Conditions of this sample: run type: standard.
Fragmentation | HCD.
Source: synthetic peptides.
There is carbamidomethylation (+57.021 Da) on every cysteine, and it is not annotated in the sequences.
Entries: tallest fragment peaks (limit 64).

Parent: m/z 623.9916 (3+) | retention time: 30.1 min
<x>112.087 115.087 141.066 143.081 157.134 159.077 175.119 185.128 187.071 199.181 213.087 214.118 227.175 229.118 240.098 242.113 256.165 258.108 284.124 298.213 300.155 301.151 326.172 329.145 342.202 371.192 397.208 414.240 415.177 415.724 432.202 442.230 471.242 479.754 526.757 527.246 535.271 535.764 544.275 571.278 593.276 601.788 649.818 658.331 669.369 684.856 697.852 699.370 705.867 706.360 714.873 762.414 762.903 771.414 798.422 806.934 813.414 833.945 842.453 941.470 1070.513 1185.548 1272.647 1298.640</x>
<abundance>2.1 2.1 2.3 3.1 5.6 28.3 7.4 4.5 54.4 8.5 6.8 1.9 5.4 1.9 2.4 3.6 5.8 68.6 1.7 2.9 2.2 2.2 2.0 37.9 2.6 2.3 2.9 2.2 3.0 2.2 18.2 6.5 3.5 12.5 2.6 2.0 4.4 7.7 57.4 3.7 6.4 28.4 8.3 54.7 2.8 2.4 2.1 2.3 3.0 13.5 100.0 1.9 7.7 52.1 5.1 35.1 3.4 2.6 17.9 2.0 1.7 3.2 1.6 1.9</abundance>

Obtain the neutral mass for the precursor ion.
Result 1868.953 Da; calc: (m/z − 1.00728) × 3.

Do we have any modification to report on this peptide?
None.

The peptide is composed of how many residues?
16 amino acid residues.

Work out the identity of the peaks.
714.87 y11^2 | 258.11 b3 | 544.28 y8^2 | 658.33 y10^2 | 187.07 b2 | 771.41 y12^2 | 329.15 b4 | 806.93 y13^2 | 601.79 y9^2 | 159.08 a2 | 432.20 y3 | 842.45 y14^2 | 706.36 y11-NH3^2 | 479.75 y7^2 | 199.18 internal-IL-CO | 649.82 y10-NH3^2 | 535.76 y8-NH3^2 | 762.90 y12-NH3^2 | 175.12 y1 | 442.23 b5 | 593.28 y9-NH3^2 | 256.17 internal-AAI | 157.13 internal-AI-CO | 227.18 internal-IL | 798.42 y13-NH3^2 | 185.13 internal-AI | 535.27 y8-H2O^2 | 571.28 y4-NH3 | 471.24 y7-NH3^2 | 813.41 y6-NH3 | 1185.55 y9-NH3 | 143.08 internal-AA | 415.18 y3-NH3 | 705.87 y11-H2O^2 | 298.21 internal-AIL | 342.20 internal-LLD | 833.95 y14-NH3^2 | 240.10 b3-H2O | 699.37 y5-NH3 | 415.72 y6^2 | 301.15 a4 | 112.09 immonium R-NH3 | 115.09 internal-AA-CO | 941.47 y7-NH3 | 229.12 internal-LD | 762.41 y12-H2O^2 | 214.12 internal-AAA | 1070.51 y8-NH3

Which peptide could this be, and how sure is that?
DAAAILLDEQNKRPCR
Conf.: confident